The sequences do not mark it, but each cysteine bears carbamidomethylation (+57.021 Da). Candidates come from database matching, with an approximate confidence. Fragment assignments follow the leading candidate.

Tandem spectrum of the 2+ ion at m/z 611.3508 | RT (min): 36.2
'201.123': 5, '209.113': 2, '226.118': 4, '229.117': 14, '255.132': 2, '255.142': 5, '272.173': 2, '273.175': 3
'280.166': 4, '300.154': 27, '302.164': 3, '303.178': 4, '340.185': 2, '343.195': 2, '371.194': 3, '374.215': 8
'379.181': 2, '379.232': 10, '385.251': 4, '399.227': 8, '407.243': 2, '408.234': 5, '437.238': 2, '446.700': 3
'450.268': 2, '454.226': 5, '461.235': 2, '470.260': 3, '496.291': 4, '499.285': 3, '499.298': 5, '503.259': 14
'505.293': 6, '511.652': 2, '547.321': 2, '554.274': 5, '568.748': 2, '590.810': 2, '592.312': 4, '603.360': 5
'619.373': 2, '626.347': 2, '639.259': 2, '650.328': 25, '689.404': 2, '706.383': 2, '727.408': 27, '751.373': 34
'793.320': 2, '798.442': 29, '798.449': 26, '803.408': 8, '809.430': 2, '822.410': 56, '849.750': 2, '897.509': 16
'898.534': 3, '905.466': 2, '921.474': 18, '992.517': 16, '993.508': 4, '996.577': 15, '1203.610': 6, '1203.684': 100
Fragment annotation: 272.173 y2+, 385.251 y3+, 499.298 y4+, 727.408 y6+, 798.449 y7+, 897.509 y8+, 996.577 y9+, 547.321 y10++, 226.118 b2+, 255.142 y2-NH3+, 592.312 b6-H2O+, 706.383 b7-NH3+
Likeliest peptide: QPVVADLNLPR, probability 0.99
Molecular formula: C54H92N16O16 | Calculated mass: 1220.6877 Da | Precursor mass error: -0.6 ppm | Intensity explained: 19% | Taxon: Caulobacter vibrioides
Probably mixed in: DLAVATFEAAGR/2 at m/z 610.81, with 229.117 b2+, 300.154 b3+, 303.178 y3+, 374.215 y4+, 470.260 b5+, 503.259 y5+, 650.328 y6+, 751.373 y7+, 822.410 y8+, 921.474 y9+, 992.517 y10+

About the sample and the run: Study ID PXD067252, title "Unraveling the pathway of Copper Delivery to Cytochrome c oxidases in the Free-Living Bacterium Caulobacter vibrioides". Sample: Caulobacter vibrioides NA1000. Protease used: trypsin. Mass spectrometer: timsTOF Pro.